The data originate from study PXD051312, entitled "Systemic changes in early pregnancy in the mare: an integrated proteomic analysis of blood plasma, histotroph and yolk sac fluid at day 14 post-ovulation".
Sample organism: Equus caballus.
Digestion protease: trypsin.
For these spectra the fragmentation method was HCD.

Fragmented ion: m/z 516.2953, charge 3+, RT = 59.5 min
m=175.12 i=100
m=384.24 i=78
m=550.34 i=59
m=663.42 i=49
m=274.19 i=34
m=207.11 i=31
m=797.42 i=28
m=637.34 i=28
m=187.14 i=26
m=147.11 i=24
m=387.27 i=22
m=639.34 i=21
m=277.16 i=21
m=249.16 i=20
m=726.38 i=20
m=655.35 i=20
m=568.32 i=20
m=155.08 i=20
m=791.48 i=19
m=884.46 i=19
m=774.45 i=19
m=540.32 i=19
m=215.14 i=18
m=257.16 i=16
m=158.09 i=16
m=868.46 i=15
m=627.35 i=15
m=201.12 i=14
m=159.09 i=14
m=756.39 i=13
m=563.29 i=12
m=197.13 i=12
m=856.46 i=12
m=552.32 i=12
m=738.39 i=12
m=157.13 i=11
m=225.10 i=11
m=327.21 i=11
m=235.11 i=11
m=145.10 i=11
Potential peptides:
1. RAVGPSSTQLYLVR	secure
Modified residues: none
Formula: C68H115N21O20
Monoisotopic mass: 1545.8627 Da
Error: +0.9 ppm
Intensity explained: 62%
Organism: Equus caballus
Observed mass: 1545.864 Da
Order not shown by the fragments: R1-V3, P5-S6
Explained peaks: [(175.12, "y1"), (384.24, "b4"), (550.34, "y4"), (663.42, "y5"), (274.19, "y2"), (387.27, "y3"), (277.16, "int. LY"), (249.16, "int. LY-CO"), (655.35, "b7"), (568.32, "b6"), (155.08, "int. GP"), (791.48, "y6"), (884.46, "b9"), (774.45, "y6-NH3"), (257.16, "y2-NH3"), (158.09, "y1-NH3"), (627.35, "a7"), (856.46, "a9"), (738.39, "b8-H2O"), (327.21, "b3")]